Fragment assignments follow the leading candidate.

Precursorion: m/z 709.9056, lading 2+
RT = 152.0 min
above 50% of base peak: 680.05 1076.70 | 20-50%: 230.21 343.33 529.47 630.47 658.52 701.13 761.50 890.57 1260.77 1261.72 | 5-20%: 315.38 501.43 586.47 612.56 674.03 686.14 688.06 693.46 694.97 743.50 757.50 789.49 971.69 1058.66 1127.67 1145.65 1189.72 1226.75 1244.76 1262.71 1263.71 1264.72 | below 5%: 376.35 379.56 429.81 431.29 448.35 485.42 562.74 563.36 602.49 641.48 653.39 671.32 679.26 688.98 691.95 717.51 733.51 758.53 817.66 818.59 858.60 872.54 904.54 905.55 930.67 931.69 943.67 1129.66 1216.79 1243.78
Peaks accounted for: 315.38 is a1 | 343.33 is b1 | 431.29 is y4-NH3 | 448.35 is y4 | 501.43 is a2 | 529.47 is b2 | 602.49 is a3 | 612.56 is b3-H2O | 630.47 is b3 | 641.48 is y6-NH3 | 658.52 is y6 | 701.13 is p-H2O^2 | 733.51 is a4 | 743.50 is b4-H2O | 761.50 is b4 | 789.49 is y7 | 858.60 is b5 | 872.54 is y8-H2O | 890.57 is y8 | 943.67 is a6 | 971.69 is b6 | 1058.66 is b7 | 1076.70 is y9 | 1127.67 is b8-H2O | 1145.65 is b8 | 1216.79 is a9 | 1226.75 is b9-H2O | 1244.76 is b9
Candidates, best first:
1) [TMT6plex]-LWTMPISSVR | 99%
Monoisotopic mass: 1417.7954 Da; Error: +0.8 ppm; Matched intensity: 58%; Bond coverage: 9 of 9; From protein: Protein polybromo-1 (PBRM1, Q86U86); Residues: 1075-1084

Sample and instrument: Sample from Homo sapiens. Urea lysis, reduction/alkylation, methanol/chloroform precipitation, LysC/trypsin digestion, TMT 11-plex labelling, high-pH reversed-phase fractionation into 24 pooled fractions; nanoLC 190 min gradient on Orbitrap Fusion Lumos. Experimental condition: run type: fraction series; strain: Jurkat; material: cells; health: T-cell acute lymphoblastic leukemia cell line; time: 4 hours; tmt channels: vehicle (DMSO) x3, ALV1 1 µM, ALV2 1 µM; fraction: 8. enzyme=trypsin. Fragmentation: CID; instrument: Orbitrap Fusion Lumos. Low-resolution MS/MS; allow 0.5 m/z on fragment masses.